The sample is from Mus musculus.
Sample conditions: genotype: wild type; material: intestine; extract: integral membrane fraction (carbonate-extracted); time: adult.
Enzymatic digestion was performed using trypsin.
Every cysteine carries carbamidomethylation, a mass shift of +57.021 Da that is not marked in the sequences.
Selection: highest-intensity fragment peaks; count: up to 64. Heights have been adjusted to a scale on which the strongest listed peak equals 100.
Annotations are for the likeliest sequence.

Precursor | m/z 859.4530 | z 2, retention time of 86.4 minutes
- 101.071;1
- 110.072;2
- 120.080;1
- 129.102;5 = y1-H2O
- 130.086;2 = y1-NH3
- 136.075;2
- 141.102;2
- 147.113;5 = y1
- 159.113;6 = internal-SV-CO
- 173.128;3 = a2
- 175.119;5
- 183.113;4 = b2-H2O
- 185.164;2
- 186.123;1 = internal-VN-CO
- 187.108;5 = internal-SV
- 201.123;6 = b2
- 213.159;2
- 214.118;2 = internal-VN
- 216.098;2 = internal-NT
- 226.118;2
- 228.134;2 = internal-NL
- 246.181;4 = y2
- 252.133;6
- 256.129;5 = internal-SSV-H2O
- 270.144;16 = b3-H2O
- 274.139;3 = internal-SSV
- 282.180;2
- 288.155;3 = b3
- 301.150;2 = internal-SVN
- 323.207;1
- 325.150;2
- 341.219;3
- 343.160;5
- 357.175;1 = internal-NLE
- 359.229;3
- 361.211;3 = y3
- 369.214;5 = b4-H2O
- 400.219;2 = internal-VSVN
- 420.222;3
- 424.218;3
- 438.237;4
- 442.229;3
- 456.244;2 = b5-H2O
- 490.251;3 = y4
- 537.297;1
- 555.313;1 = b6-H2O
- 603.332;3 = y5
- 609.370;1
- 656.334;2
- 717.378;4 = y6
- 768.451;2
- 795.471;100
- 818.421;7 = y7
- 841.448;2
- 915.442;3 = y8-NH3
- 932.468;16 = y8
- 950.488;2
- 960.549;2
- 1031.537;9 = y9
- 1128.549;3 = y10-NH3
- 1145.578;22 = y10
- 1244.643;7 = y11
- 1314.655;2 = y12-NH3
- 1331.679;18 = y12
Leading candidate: ISSVSVNVNTNLEDVK
ID confidence: firm, 99%
Modifications: none
Molecular formula: C72H124N20O28
Calculated mass: 1716.8894 Da
Cleavages seen: 14 of 15
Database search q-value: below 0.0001
Protein match: Solute carrier family 26 member 6 (Slc26a6, Q8CIW6)
Order taken from the database: I1-S2